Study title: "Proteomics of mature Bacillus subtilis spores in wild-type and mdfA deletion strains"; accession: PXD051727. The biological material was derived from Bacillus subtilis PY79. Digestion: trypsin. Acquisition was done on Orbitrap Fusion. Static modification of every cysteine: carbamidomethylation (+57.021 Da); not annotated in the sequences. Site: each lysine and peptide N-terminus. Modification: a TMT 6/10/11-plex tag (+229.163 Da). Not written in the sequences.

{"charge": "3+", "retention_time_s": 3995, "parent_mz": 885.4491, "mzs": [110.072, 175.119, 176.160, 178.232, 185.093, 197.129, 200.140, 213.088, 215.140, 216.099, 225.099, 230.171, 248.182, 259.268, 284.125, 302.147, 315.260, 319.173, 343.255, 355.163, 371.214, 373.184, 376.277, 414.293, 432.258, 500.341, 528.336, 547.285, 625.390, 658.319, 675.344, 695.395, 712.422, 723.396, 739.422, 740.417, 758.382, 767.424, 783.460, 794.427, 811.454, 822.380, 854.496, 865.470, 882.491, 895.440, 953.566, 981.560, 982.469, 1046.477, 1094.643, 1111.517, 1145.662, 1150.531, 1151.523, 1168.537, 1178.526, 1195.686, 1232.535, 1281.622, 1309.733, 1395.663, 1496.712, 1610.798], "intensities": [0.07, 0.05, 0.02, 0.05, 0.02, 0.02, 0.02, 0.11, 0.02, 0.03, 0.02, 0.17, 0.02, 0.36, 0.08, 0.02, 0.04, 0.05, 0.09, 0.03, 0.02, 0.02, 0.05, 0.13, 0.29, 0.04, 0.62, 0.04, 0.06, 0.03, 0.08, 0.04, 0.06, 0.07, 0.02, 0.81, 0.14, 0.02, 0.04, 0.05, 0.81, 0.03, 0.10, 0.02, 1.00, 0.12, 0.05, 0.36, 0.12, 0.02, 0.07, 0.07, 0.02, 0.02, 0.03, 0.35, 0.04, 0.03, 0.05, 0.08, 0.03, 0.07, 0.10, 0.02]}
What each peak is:
175.119 y1 +R
319.173 y3 +GS
432.258 y4 +L
547.285 y5 +D
675.344 y6 +Q
822.380 y7 +M[Oxidation]
1046.477 y9 +SH
1232.535 y11 +GE
343.255 b1 +L
414.293 b2 +A
528.336 b3 +N
625.390 b4 +P
740.417 b5 +D
811.454 b6 +A
882.491 b7 +A
981.560 b8 +V
1094.643 b9 +I
1195.686 b10 +T
1309.733 b11 +N
302.147 y3-17
658.319 y6-17
758.382 y7-64
895.440 y8-64
982.469 y9-64
1111.517 y10-64
1168.537 y11-64
1281.622 y12-64
1395.663 y13-64
1496.712 y14-64
723.396 b5-17
794.427 b6-17
865.470 b7-17
315.260 a1
500.341 a3
712.422 a5
783.460 a6
854.496 a7
953.566 a8
185.093 int PD-28
197.129 int IT-18
213.088 int PD
215.140 int IT
216.099 int TN
225.099 int SH
284.125 int PDA
355.163 int PDAA
110.072 imm. H
230.171 whole tag
Best hit: LANPDAAVITNIGESHM[Oxidation]QDLGSR - firm
Modified residues: oxidation on M17 | Molecular formula: C108[13C]4H185N32[15N]O39S | Calculated mass: 2653.3333 Da | Explained intensity: 90% | Cleavages seen: 19 of 22 | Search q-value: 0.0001 | Protein's organism: Bacillus subtilis | Measured neutral mass: 2653.325 Da